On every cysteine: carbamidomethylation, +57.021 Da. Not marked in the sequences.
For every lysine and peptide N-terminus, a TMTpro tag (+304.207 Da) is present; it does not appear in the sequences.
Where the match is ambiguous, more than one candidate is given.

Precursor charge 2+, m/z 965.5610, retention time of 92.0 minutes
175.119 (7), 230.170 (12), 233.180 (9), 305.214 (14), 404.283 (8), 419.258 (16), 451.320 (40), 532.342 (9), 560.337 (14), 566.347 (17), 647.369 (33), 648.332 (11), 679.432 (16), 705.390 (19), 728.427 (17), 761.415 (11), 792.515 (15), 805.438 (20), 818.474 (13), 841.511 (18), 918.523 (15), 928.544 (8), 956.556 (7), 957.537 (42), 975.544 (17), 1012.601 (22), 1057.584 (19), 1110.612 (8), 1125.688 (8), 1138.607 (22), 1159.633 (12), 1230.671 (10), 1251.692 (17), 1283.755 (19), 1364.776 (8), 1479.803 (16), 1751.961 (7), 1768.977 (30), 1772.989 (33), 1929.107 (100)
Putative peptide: NLDGTLGYLLDK 99%
Formula: C75[13C]14H146N16[15N]4O26; Calculated monoisotopic mass: 1929.1068 Da; From protein: Zyg-11 related, cell cycle regulator (Zer1, A0ABK0LLN4); Position in protein: 127-138; Residues whose order the peaks leave open: G4-T5
Fragment matches:
- whole tag, 305.21
- b1, 419.26
- y1, 451.32
- b2, 532.34
- y2, 566.35
- b3, 647.37
- y3, 679.43
- y4, 792.52
- b5, 805.44
- b6, 918.52
- precursor-H2O^2+, 956.56
- b7-H2O, 957.54
- b7, 975.54
- y6, 1012.60
- a8, 1110.61
- y7, 1125.69
- b8, 1138.61
- b9, 1251.69
- y9, 1283.76
- b10, 1364.78
- b11, 1479.80

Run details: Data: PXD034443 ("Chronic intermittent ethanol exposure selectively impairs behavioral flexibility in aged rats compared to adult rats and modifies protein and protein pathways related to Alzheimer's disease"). The sample was sourced from Rattus norvegicus. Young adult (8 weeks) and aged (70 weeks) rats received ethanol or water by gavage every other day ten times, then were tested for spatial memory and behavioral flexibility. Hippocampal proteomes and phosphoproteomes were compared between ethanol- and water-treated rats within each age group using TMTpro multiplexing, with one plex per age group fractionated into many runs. Conditions of this sample: material: hippocampus; time: aged (70 weeks old at start); tmt mix: ethanol gavage and water gavage rats; fraction: 8. The digesting enzyme was trypsin. Source instrument: Q Exactive HF.